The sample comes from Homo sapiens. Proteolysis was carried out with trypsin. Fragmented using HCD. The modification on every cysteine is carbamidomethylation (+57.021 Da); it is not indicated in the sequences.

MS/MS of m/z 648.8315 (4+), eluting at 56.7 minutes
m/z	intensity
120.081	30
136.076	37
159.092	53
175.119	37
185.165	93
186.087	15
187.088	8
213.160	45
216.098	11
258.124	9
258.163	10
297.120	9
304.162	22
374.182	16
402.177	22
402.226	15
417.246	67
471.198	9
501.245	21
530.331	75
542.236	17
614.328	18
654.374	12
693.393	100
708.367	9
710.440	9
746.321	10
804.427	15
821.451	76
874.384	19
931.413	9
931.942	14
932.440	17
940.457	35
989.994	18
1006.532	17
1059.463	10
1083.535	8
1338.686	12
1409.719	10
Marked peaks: {"175.119": "y1 +R", "304.162": "y2 +E", "417.246": "y3 +L", "530.331": "y4 +I", "693.393": "y5 +Y", "821.451": "y6 +Q", "1006.532": "y8 +GQ", "1338.686": "y11 +GFQ", "1409.719": "y12 +A", "940.457": "y16(2+)", "989.994": "y17(2+) +V", "213.160": "b2 +VL", "614.328": "b6", "804.427": "y6-17", "402.226": "y6-18(2+)", "931.942": "y16-17(2+)", "185.165": "a2", "186.087": "internal QG", "216.098": "internal SGA", "258.124": "internal AW", "402.177": "internal SGAW", "471.198": "internal GFEH", "120.081": "imm(F)", "136.076": "imm(Y)", "159.092": "imm(W)", "932.440": "y16-17(2+)+i"}
Match: VLSGAWVGFEHAGFQGQQYILER, 99%
PTMs: none | Molecular formula: C120H174N32O33 | Calculated monoisotopic mass: 2591.2921 Da | Share of listed intensity explained: 84% | Organism: Homo sapiens | Observed mass: 2591.297 Da | Residues the ladder does not order: V1-L2, S3-W6, G8-H11, G13-Q15, G16-Q17